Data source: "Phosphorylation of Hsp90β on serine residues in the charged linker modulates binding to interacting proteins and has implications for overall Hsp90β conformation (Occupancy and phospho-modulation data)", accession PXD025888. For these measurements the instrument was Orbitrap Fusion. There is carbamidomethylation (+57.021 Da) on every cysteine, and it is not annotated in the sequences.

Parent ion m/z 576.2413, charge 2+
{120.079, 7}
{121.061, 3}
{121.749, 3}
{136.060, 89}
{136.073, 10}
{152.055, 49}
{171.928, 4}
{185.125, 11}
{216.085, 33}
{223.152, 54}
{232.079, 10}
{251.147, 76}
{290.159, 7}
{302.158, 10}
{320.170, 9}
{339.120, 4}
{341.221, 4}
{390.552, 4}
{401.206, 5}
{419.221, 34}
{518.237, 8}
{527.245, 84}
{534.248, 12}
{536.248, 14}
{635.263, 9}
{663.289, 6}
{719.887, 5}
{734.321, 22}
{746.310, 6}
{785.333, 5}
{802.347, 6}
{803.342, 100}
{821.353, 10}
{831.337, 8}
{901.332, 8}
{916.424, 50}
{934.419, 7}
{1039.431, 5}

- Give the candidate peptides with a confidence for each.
  HLS[+79.9663]AEDFSR[+10.0083]
Estimated probability: 99%

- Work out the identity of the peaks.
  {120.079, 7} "immonium F"
{121.061, 3} "?"
{121.749, 3} "?"
{136.060, 89} "?"
{136.073, 10} "?"
{152.055, 49} "?"
{171.928, 4} "?"
{185.125, 11} "y(1)"
{216.085, 33} "?"
{223.152, 54} "a(2)"
{232.079, 10} "?"
{251.147, 76} "b(2)"
{290.159, 7} "?"
{302.158, 10} "?"
{320.170, 9} "b(3)-H3PO4"
{339.120, 4} "?"
{341.221, 4} "?"
{390.552, 4} "?"
{401.206, 5} "y(3)-H2O"
{419.221, 34} "y(3)"
{518.237, 8} "?"
{527.245, 84} "precursor-H3PO4^2"
{534.248, 12} "y(4)"
{536.248, 14} "?"
{635.263, 9} "b(6)-H3PO4"
{663.289, 6} "y(5)"
{719.887, 5} "?"
{734.321, 22} "y(6)"
{746.310, 6} "?"
{785.333, 5} "?"
{802.347, 6} "?"
{803.342, 100} "y(7)-H3PO4"
{821.353, 10} "?"
{831.337, 8} "?"
{901.332, 8} "y(7)"
{916.424, 50} "y(8)-H3PO4"
{934.419, 7} "?"
{1039.431, 5} "?"

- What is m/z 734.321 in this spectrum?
  Assignment for m/z 734.321: y(6), i.e. the last 6 residues (AEDFSR), charge 1+.

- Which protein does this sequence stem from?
  Dematin (DMTN, Q08495), residues 370 to 378.